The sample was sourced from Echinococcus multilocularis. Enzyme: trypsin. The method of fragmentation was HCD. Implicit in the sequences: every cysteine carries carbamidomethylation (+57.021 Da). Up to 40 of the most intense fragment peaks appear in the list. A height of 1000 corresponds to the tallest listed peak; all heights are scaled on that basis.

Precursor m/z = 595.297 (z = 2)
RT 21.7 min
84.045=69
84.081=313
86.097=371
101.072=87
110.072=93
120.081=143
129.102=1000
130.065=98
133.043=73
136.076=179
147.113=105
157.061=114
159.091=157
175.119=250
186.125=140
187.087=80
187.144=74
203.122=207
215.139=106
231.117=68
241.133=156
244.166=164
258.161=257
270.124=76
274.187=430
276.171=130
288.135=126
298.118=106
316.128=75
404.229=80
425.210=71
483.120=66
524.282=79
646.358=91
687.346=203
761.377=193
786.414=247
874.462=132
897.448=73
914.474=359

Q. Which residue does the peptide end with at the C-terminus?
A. Arginine, written R.

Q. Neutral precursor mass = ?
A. From (m/z − 1.00728) × 2 we get 1188.579 Da.

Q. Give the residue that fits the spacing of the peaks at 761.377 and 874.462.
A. The gap comes to 113.085. The residue that fits is leucine or isoleucine (L/I), residue mass 113.084.

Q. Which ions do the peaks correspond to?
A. 274.187 -> y2; 86.097 -> L/I immonium; 84.081 -> K-17 immonium; 175.119 -> y1; 761.377 -> y6; 159.091 -> W immonium; 874.462 -> y7; 288.135 -> a2; 298.118 -> b2-18; 316.128 -> b2; 84.045 -> E-18 immonium

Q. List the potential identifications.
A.
- EWIDEKDVR, 99%

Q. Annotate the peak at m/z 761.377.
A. The signal at m/z 761.377 is annotated y6: the last 6 residues (DEKDVR), charge 1+.

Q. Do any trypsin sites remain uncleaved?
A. 1; cleavage was missed after K6.